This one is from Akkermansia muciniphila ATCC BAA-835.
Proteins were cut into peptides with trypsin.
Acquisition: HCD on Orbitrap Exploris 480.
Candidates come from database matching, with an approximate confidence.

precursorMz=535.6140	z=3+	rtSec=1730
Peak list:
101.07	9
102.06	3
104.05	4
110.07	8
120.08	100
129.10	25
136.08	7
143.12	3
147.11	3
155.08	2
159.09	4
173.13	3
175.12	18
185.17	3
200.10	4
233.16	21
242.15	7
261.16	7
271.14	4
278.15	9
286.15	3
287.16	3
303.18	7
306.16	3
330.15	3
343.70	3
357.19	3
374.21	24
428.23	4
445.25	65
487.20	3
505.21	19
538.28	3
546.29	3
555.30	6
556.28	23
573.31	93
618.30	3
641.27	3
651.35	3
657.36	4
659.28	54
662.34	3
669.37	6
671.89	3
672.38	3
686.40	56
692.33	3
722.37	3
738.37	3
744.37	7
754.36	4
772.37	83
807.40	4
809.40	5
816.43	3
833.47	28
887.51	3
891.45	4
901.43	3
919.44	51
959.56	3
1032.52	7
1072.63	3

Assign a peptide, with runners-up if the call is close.
KASCDPGLFLQAAQR
How sure: confident, 99%
Lower-ranked matches: nothing close

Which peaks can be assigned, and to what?
101.07 (Q immonium) | 120.08 (F immonium) | 155.08 (internal PG) | 175.12 (y1) | 200.10 (internal QA) | 233.16 (internal LF-CO) | 242.15 (internal LQ) | 261.16 (internal LF) | 271.14 (internal QAA) | 286.15 (y2-NH3) | 287.16 (y5++) | 303.18 (y2) | 330.15 (b7++) | 343.70 (y6++) | 357.19 (y3-NH3) | 374.21 (y3) | 428.23 (y4-NH3) | 445.25 (y4) | 487.20 (b5-H2O) | 505.21 (b5) | 556.28 (y5-NH3) | 573.31 (y5) | 641.27 (b7-H2O) | 659.28 (b7) | 669.37 (y6-NH3) | 686.40 (y6) | 744.37 (a8) | 754.36 (b8-H2O) | 772.37 (b8) | 816.43 (y7-NH3) | 833.47 (y7) | 901.43 (b9-H2O) | 919.44 (b9) | 1032.52 (b10)

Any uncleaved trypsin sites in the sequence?
n = 1; after K1.